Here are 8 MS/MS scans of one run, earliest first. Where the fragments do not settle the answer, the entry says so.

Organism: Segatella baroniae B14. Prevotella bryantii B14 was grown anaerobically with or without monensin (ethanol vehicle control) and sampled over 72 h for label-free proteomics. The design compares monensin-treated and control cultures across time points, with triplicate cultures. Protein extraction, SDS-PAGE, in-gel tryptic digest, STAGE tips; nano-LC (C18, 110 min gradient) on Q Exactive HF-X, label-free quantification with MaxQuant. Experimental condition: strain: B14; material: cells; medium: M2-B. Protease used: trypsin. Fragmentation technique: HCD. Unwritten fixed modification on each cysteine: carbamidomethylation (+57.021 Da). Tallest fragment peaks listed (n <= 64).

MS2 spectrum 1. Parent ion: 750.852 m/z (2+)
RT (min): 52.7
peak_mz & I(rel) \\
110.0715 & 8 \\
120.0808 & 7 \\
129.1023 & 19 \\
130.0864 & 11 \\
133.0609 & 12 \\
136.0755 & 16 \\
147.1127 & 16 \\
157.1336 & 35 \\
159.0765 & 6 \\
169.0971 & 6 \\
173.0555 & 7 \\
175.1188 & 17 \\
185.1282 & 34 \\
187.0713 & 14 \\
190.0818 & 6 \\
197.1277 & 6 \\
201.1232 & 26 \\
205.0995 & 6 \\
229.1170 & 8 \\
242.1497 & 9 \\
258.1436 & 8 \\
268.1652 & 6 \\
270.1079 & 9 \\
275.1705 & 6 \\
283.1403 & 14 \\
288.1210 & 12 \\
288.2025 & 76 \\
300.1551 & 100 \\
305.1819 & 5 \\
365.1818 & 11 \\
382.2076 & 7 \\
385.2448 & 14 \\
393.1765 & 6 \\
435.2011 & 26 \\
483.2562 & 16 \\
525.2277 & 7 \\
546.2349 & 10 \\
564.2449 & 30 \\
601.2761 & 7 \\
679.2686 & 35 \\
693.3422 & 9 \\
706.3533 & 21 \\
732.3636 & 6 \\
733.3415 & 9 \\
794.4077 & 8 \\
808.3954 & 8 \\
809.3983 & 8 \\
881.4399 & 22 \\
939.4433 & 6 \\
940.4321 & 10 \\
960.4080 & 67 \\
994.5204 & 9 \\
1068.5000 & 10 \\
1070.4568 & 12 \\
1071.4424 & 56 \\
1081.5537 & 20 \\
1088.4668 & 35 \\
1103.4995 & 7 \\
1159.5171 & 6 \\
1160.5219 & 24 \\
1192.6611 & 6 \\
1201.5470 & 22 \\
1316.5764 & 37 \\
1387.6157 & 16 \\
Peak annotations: 147.1127 is y(1)+ +K, 275.1705 is y(2)+ +Q, 435.2011 is y(3)+ +C, 564.2449 is y(4)+ +E, 679.2686 is y(5)+ +D, 960.4080 is y(8)+ +N(-nh3)AL, 1088.4668 is y(9)+ +Q, 1201.5470 is y(10)+ +L, 601.2761 is y(10)++, 1316.5764 is y(11)+ +D, 1387.6157 is y(12)+ +A, 185.1282 is b(2)+ +IA, 300.1551 is b(3)+ +D, 129.1023 is y(1)-H2O+, 130.0864 is y(1)-NH3+, 258.1436 is y(2)-NH3+, 546.2349 is y(4)-H2O+, 1070.4568 is y(9)-H2O+, 1071.4424 is y(9)-NH3+, 157.1336 is a(2)+, 159.0765 is int AD-CO, 187.0713 is int AD, 201.1232 is int DL-CO, 229.1170 is int DL, 242.1497 is int LQ
Putative IDs:
* IADLQN(-nh3)ALDECQK: 0.70
* something unlisted: 0.30

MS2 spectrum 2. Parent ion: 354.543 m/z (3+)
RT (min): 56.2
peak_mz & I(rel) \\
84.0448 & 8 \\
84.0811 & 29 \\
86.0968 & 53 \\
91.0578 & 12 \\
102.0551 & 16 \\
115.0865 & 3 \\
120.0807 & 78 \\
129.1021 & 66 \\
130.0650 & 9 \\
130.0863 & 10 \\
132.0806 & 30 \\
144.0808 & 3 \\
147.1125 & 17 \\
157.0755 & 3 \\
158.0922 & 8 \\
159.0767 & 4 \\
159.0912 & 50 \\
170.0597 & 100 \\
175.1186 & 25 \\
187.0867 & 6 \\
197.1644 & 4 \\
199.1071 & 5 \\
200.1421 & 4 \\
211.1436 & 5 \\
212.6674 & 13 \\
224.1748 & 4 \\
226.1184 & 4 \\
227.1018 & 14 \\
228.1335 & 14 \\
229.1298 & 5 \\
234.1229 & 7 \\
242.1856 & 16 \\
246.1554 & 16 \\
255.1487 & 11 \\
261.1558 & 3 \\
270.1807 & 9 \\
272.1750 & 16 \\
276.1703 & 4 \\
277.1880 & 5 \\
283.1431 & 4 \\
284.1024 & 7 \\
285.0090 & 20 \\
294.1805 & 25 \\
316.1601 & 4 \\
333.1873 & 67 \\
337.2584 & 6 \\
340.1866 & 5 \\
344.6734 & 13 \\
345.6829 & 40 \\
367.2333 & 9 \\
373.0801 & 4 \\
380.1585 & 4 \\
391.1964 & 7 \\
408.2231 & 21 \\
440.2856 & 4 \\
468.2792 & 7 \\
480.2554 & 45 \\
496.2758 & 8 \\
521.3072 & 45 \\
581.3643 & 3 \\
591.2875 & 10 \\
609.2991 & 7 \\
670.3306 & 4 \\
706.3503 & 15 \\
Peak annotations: 175.1186 is y(1)+ +R, 246.1554 is y(2)+ +A, 333.1873 is y(3)+ +S, 480.2554 is y(4)+ +F, 609.2991 is y(5)+ +E, 706.3503 is y(6)+ +P, 242.1856 is b(2)+ +LK, 581.3643 is b(5)+ +LPE, 158.0922 is y(1)-NH3+, 229.1298 is y(2)-NH3+, 316.1601 is y(3)-NH3+, 591.2875 is y(5)-H2O+, 344.6734 is y(6)-H2O++, 224.1748 is b(2)-H2O+, 337.2584 is b(3)-H2O+, 340.1866 is int LPE, 468.2792 is int KLPE, 84.0448 is imm. E-H2O, 84.0811 is imm. K-NH3, 86.0968 is imm. L/I, 102.0551 is imm. E, 120.0807 is imm. F
Putative IDs:
* LKLPEFSAR isolated at M+1: 0.99

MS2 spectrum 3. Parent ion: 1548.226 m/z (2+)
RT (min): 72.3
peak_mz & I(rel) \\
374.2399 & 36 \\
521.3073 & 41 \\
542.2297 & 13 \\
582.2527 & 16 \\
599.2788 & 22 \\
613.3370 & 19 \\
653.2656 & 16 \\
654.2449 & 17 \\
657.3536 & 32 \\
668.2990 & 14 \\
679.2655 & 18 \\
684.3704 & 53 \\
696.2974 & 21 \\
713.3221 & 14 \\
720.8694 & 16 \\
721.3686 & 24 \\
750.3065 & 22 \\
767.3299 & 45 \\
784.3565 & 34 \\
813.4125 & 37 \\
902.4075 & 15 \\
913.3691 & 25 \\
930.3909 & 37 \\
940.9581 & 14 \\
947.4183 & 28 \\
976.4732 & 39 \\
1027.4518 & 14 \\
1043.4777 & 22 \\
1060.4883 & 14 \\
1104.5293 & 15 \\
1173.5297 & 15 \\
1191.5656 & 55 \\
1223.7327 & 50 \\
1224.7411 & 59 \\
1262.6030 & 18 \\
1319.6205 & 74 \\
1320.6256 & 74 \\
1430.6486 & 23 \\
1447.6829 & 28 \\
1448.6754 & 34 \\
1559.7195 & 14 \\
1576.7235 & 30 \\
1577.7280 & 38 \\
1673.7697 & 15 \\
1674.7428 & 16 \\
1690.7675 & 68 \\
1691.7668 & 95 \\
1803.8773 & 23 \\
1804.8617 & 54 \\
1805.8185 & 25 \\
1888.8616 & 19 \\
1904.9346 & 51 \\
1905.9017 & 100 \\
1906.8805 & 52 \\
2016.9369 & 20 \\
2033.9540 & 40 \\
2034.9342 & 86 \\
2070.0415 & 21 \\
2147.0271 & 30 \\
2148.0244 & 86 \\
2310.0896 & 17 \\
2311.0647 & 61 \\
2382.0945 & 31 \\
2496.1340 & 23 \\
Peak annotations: 374.2399 is y(4)+, 521.3073 is y(5)+ +F, 684.3704 is y(6)+ +Y, 813.4125 is y(7)+ +E, 976.4732 is y(8)+ +Y, 1104.5293 is y(9)+ +Q, 1191.5656 is y(10)+ +S, 1262.6030 is y(11)+ +A, 1319.6205 is y(12)+ +G, 1447.6829 is y(13)+ +Q, 1576.7235 is y(14)+ +E, 1691.7668 is y(15)+ +N(deam), 1804.8617 is y(16)+ +L, 1905.9017 is y(17)+ +T, 2034.9342 is y(18)+ +E, 2148.0244 is y(19)+ +L, 2311.0647 is y(20)+ +Y, 2382.0945 is y(21)+ +A, 2496.1340 is y(22)+ +N, 599.2788 is b(5)+, 713.3221 is b(6)+ +N, 784.3565 is b(7)+ +A, 947.4183 is b(8)+ +Y, 1060.4883 is b(9)+ +L, 1430.6486 is y(13)-NH3+, 1559.7195 is y(14)-NH3+, 1674.7428 is y(15)-NH3+, 1888.8616 is y(17)-NH3+, 2016.9369 is y(18)-H2O+, 582.2527 is b(5)-NH3+, 696.2974 is b(6)-NH3+, 767.3299 is b(7)-NH3+, 930.3909 is b(8)-NH3+, 1043.4777 is b(9)-NH3+, 1320.6256 is y(12)+ iso1, 1448.6754 is y(13)+ iso1, 1577.7280 is y(14)+ iso1
Putative IDs:
* LENNQNAYLETLN(deam)EQGASQYEYFGAVK isolated at M+1: 0.70
* LENNQNAYLETLNEQGASQYEYFGAVK isolated at M+2: 0.20
The 1 Da shift has two readings: isotope or deamidation.

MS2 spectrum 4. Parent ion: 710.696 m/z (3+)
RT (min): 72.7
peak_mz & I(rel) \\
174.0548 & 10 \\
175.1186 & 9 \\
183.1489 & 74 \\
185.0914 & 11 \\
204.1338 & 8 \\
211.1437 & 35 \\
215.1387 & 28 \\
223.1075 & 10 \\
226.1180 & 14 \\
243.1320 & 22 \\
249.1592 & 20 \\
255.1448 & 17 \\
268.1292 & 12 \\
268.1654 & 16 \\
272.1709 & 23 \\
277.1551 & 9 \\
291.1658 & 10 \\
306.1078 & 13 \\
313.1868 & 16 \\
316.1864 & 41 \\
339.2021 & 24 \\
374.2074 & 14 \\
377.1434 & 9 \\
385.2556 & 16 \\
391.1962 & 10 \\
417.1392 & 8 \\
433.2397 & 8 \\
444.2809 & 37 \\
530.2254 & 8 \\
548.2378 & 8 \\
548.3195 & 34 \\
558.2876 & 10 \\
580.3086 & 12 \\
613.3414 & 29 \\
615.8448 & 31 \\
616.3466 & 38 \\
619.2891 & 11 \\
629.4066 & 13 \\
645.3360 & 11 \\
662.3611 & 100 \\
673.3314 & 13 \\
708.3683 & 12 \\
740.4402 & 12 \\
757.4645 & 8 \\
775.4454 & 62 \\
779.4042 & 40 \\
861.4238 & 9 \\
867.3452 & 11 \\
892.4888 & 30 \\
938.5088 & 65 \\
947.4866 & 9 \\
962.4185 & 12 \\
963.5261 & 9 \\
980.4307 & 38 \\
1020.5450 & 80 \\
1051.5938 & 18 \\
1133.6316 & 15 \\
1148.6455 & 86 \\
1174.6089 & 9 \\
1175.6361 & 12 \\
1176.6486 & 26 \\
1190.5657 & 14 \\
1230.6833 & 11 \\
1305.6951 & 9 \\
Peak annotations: 175.1186 is y(1)+ +R, 272.1709 is y(2)+ +P, 385.2556 is y(3)+ +L, 548.3195 is y(4)+ +Y, 662.3611 is y(5)+ +N, 775.4454 is y(6)+ +I, 938.5088 is y(7)+ +Y, 1051.5938 is y(8)+ +L, 1148.6455 is y(9)+ +P, 867.3452 is b(8)+, 980.4307 is b(9)+ +I, 1190.5657 is b(11)+ +PL, 255.1448 is y(2)-NH3+, 645.3360 is y(5)-NH3+, 962.4185 is b(9)-H2O+, 374.2074 is int PLY, 391.1962 is int YIN
Putative IDs:
* GDSYDSNKIPLYINYLPR isolated at M+2: 0.99

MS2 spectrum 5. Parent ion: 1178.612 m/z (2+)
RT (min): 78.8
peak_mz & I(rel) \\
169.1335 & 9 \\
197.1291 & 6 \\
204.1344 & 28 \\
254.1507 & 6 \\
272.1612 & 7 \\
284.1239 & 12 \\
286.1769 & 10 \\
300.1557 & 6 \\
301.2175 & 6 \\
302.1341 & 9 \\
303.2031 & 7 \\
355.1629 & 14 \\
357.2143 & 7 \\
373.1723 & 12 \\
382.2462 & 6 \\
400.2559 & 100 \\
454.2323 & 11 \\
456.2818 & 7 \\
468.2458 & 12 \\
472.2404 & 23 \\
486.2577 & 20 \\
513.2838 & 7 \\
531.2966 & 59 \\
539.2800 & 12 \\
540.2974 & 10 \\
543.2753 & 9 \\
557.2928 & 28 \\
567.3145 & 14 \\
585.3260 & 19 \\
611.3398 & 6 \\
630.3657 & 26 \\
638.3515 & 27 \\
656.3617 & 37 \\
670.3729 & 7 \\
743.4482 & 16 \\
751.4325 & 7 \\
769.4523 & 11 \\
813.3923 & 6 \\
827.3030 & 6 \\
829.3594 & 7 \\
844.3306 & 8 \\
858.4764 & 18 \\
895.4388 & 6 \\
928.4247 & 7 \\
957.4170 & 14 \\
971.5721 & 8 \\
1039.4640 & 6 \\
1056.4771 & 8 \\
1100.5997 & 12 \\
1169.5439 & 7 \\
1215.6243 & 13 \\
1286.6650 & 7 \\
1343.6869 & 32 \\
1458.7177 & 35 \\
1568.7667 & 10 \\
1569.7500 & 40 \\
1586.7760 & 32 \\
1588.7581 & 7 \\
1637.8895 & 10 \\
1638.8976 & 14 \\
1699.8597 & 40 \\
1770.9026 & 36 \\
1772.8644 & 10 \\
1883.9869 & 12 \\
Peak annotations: 204.1344 is y(2)+ +GK, 303.2031 is y(3)+ +V, 400.2559 is y(4)+ +P, 531.2966 is y(5)+ +M, 630.3657 is y(6)+ +V, 743.4482 is y(7)+ +I, 858.4764 is y(8)+ +D, 1100.5997 is y(10)+ +EI, 1215.6243 is y(11)+ +D, 1286.6650 is y(12)+ +A, 1343.6869 is y(13)+ +G, 1458.7177 is y(14)+ +D, 1586.7760 is y(15)+ +Q, 1699.8597 is y(16)+ +I, 1770.9026 is y(17)+ +A, 1883.9869 is y(18)+ +L, 300.1557 is b(3)+ +VAE, 472.2404 is b(5)+ +TA, 585.3260 is b(6)+ +L, 656.3617 is b(7)+ +A, 769.4523 is b(8)+ +I, 286.1769 is y(3)-NH3+, 382.2462 is y(4)-H2O+, 1568.7667 is y(15)-H2O+, 1569.7500 is y(15)-NH3+, 454.2323 is b(5)-H2O+, 567.3145 is b(6)-H2O+, 638.3515 is b(7)-H2O+, 751.4325 is b(8)-H2O+, 272.1612 is a(3)+, 169.1335 is int PV-CO, 197.1291 is int PV, 254.1507 is int PVG, 284.1239 is int AET-H2O, 302.1341 is int AET, 357.2143 is int TALA, 373.1723 is int AETA
Putative IDs:
* VAETALAIQDGADEIDIVMPVGK isolated at M+1: 0.99

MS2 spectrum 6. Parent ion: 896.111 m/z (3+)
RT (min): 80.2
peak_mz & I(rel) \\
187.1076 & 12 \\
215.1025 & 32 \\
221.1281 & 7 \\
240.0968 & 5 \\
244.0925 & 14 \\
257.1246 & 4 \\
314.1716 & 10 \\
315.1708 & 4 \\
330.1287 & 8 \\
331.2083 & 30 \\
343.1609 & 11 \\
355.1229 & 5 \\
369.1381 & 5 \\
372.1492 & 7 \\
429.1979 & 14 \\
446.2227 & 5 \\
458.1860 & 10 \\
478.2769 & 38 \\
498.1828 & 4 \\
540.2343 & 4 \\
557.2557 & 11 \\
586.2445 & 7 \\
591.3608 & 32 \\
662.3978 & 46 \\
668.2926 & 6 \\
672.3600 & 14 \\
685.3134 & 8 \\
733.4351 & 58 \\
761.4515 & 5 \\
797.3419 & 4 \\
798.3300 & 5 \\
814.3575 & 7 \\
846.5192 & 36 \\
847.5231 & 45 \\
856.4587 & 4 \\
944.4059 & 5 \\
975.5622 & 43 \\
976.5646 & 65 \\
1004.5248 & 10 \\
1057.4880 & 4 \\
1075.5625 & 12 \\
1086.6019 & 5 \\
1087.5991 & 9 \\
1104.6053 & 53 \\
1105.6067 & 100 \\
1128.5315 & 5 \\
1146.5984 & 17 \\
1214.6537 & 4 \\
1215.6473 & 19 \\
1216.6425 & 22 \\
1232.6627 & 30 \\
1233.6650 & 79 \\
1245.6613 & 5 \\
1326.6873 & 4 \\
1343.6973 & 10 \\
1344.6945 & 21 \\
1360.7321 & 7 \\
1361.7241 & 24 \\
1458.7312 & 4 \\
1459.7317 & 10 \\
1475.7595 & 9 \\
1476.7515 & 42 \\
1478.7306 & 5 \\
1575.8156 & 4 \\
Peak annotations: 1004.5248 is y(9)+, 1075.5625 is y(10)+ +A, 1146.5984 is y(11)+ +A, 1245.6613 is y(12)+ +V, 798.3300 is b(7)+, 221.1281 is a(2)+
Putative IDs:
* TFTDGEFVN(deam)GASLTVAADQSTEALLK: 0.30
* TFTDGEFVNGASLTVAADQSTEALLK isolated at M+1: 0.30
* something unlisted: 0.40
The 1 Da shift has two readings: isotope or deamidation.

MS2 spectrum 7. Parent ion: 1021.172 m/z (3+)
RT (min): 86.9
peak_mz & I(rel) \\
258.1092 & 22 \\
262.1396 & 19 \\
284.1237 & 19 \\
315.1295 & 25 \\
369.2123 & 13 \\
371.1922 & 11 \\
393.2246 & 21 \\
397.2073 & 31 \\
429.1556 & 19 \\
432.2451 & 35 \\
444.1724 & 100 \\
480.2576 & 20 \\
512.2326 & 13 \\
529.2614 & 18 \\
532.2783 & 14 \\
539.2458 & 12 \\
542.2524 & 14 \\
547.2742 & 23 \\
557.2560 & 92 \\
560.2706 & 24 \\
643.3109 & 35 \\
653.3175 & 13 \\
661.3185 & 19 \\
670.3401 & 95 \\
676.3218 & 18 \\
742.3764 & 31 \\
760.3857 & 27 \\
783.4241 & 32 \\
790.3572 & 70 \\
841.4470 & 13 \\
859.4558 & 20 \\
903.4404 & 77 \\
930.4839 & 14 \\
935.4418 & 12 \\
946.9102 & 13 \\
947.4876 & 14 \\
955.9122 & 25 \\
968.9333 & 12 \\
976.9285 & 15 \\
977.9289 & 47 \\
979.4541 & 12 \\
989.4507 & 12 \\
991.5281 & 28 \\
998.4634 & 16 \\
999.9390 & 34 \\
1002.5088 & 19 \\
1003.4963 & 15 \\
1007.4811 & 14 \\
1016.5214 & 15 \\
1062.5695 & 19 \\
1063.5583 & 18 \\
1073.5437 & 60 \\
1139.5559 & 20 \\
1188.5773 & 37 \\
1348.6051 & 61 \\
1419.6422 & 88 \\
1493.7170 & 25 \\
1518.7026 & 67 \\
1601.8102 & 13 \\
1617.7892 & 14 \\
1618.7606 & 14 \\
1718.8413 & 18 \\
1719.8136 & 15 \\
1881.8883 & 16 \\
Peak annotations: 262.1396 is y(2)+ +DK, 432.2451 is y(4)+ +GI, 547.2742 is y(5)+ +D, 790.3572 is y(7)+ +NE, 903.4404 is y(8)+ +I, 1016.5214 is y(9)+ +I, 1073.5437 is y(10)+ +G, 1188.5773 is y(11)+ +D, 1348.6051 is y(12)+ +C, 1419.6422 is y(13)+ +A, 1518.7026 is y(14)+ +V, 1617.7892 is y(15)+ +V, 1881.8883 is y(17)+ +YT, 1139.5559 is y(21)++, 315.1295 is b(3)+ +DAQ, 444.1724 is b(4)+ +E, 557.2560 is b(5)+ +I, 670.3401 is b(6)+ +I, 783.4241 is b(7)+ +I, 529.2614 is y(5)-H2O+, 539.2458 is b(5)-H2O+, 653.3175 is b(6)-NH3+, 258.1092 is int QE, 284.1237 is int PEG, 371.1922 is int QEI, 397.2073 is int IPEG, 560.2706 is int PEGLY, 661.3185 is int PEGLYT
Putative IDs:
* DAQEIIIPEGLYTVVACDGIINEDGIDK isolated at M+1: 0.99

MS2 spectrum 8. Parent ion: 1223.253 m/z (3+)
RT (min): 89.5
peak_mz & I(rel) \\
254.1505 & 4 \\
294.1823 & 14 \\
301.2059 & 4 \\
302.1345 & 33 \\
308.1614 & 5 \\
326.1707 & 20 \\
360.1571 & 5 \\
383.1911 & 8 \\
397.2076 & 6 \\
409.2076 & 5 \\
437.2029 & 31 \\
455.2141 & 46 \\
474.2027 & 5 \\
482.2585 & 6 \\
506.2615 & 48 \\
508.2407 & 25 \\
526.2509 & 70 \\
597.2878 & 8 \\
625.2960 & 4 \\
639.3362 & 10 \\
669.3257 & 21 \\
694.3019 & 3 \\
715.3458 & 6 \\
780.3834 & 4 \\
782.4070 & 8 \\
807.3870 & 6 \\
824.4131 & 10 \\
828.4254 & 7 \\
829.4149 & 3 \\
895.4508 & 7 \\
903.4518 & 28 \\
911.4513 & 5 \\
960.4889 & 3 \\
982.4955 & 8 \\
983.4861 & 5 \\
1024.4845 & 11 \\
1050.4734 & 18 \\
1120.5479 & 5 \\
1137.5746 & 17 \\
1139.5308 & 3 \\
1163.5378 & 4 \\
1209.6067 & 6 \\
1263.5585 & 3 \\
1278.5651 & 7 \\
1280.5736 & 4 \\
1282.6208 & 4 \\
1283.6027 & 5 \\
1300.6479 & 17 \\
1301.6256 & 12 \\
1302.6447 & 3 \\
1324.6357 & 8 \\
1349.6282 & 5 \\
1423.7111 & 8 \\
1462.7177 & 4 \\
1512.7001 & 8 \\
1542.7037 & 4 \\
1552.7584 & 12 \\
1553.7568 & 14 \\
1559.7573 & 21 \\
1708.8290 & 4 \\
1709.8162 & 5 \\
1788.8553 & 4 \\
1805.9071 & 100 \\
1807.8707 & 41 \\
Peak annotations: 1050.4734 is y(9)+, 1163.5378 is y(10)+ +L, 1278.5651 is y(11)+ +D, 1349.6282 is y(12)+ +A, 1462.7177 is y(13)+ +L, 1559.7573 is y(14)+ +P, 780.3834 is y(14)++, 474.2027 is b(4)+, 715.3458 is b(6)+ +IQ, 828.4254 is b(7)+ +I
Putative IDs:
* NMLDIQIPLDNNETYGYLPLADLPEAEYNAEK isolated at M+1: 0.60
* NMLDIQIPLDN(deam)NETYGYLPLADLPEAEYNAEK: 0.15
* NMLDIQIPLDNN(deam)ETYGYLPLADLPEAEYNAEK: 0.15
The 1 Da shift has two readings: isotope or deamidation.